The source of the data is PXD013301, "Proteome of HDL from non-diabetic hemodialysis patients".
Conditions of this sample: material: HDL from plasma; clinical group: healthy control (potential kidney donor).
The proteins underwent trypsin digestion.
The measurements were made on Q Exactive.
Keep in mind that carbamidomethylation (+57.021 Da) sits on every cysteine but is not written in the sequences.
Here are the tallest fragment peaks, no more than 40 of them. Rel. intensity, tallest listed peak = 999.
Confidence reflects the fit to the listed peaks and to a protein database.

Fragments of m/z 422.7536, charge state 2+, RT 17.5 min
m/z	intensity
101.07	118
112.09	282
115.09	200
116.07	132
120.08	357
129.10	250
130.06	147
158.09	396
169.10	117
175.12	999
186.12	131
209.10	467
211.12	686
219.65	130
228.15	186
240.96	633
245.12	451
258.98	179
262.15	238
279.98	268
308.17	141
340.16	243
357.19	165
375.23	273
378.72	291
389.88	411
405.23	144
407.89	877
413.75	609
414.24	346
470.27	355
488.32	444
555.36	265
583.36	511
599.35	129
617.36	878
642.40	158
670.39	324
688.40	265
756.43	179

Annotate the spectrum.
[(112.09, "imm R-NH3"), (158.09, "y1-NH3"), (175.12, "y1"), (211.12, "b2-NH3"), (228.15, "b2"), (245.12, "y2-NH3"), (262.15, "y2"), (340.16, "b3-NH3"), (357.19, "b3"), (375.23, "y3"), (378.72, "y6-NH3++"), (413.75, "precursor-H2O++"), (470.27, "b4"), (488.32, "y4"), (555.36, "a5"), (583.36, "b5"), (599.35, "y5-H2O"), (617.36, "y5"), (642.40, "a6"), (670.39, "b6"), (756.43, "y6-NH3")]

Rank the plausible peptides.
ARELISR (confidence 99%)

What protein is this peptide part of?
Apolipoprotein C-I (APOC1, P02654), residues 48 to 54.

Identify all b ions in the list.
b2, b3, b4, b5 and b6.

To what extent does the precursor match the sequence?
Error 0.0 ppm vs. calculated m/z 422.7536.